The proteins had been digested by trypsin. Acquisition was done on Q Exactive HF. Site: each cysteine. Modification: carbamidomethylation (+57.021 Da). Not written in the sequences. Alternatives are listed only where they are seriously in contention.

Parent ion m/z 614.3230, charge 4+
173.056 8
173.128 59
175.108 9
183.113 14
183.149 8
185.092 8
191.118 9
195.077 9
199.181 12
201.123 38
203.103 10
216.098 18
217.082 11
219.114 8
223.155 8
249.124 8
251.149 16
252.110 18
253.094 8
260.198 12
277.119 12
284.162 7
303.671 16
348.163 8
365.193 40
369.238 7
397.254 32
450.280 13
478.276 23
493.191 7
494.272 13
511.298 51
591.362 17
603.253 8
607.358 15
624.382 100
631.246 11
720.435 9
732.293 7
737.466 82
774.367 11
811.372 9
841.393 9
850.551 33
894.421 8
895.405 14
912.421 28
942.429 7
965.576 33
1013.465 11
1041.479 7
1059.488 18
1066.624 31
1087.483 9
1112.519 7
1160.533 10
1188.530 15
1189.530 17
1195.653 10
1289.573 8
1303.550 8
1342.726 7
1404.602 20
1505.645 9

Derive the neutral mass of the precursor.
2453.263 Da, found by subtracting 1.00728 from the m/z and multiplying the difference by 4.

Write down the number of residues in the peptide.
The peptide is 21 residues long.

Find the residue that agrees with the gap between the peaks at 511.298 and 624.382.
With a residue mass of 113.084, leucine or isoleucine (L/I) matches the gap of 113.084.

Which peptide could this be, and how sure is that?
VTTNYDHPLAFETDLLINHLK [99%]

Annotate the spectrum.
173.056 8 unknown
173.128 59 a2
175.108 9 internal-TT-CO
183.113 14 b2-H2O
183.149 8 unknown
185.092 8 internal-TT-H2O
191.118 9 internal-AF-CO
195.077 9 unknown
199.181 12 unknown
201.123 38 b2
203.103 10 internal-TT
216.098 18 internal-TN
217.082 11 internal-TD
219.114 8 internal-AF
223.155 8 internal-HL-CO
249.124 8 internal-FE-CO
251.149 16 internal-HL
252.110 18 internal-NH
253.094 8 internal-DH
260.198 12 y2
277.119 12 internal-FE
284.162 7 b3-H2O
303.671 16 unknown
348.163 8 unknown
365.193 40 internal-INH
369.238 7 y6(2+)
397.254 32 y3
450.280 13 unknown
478.276 23 internal-LINH
493.191 7 internal-FETD
494.272 13 y4-NH3
511.298 51 y4
591.362 17 unknown
603.253 8 unknown
607.358 15 y5-NH3
624.382 100 y5
631.246 11 unknown
720.435 9 y6-NH3
732.293 7 unknown
737.466 82 y6
774.367 11 unknown
811.372 9 unknown
841.393 9 unknown
850.551 33 y7
894.421 8 unknown
895.405 14 unknown
912.421 28 unknown
942.429 7 unknown
965.576 33 y8
1013.465 11 unknown
1041.479 7 unknown
1059.488 18 unknown
1066.624 31 y9
1087.483 9 unknown
1112.519 7 unknown
1160.533 10 unknown
1188.530 15 unknown
1189.530 17 unknown
1195.653 10 y10
1289.573 8 unknown
1303.550 8 unknown
1342.726 7 y11
1404.602 20 unknown
1505.645 9 unknown

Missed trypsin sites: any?
No missed sites.

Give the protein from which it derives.
Uridine kinase (udk, Q8DTG1), residues 55 to 75.

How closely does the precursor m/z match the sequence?
The m/z should be 614.3220 in theory, so the error is +1.6 ppm.

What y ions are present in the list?
y2, y3, y4, y5, y6, y7, y8, y9, y10 and y11.